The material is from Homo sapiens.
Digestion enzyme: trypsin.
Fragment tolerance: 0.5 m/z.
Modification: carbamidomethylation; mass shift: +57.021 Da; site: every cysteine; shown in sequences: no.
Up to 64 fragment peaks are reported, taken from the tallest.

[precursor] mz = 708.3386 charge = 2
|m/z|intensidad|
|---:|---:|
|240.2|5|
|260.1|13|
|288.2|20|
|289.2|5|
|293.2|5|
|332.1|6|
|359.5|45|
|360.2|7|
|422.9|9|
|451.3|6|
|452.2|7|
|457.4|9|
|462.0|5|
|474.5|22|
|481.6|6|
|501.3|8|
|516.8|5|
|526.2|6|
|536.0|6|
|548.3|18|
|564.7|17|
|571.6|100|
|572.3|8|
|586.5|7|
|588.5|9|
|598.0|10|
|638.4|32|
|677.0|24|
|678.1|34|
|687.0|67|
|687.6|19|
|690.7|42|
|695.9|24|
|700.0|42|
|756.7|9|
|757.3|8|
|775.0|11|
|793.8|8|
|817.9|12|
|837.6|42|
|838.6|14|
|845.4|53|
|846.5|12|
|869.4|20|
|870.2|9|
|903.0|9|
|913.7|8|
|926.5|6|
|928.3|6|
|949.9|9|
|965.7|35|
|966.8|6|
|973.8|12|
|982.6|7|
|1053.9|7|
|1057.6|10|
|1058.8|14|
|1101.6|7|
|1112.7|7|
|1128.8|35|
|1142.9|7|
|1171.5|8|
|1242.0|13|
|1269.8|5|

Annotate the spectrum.
359.5 [y3+], 474.5 [y4+], 571.6 [y5+], 837.6 [y7+], 965.7 [y8+], 1128.8 [y9+], 638.4 [y10++], 451.3 [b3+], 1057.6 [b8+], 457.4 [y4-NH3+], 838.6 [y7+ isotope], 966.8 [y8+ isotope]

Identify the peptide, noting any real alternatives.
* (+26.02)-NFYQEHPDLAR (highly likely)

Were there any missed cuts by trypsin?
Missed sites: 0.

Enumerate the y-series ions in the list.
y3, y4, y5, y7, y8, y9 and y10.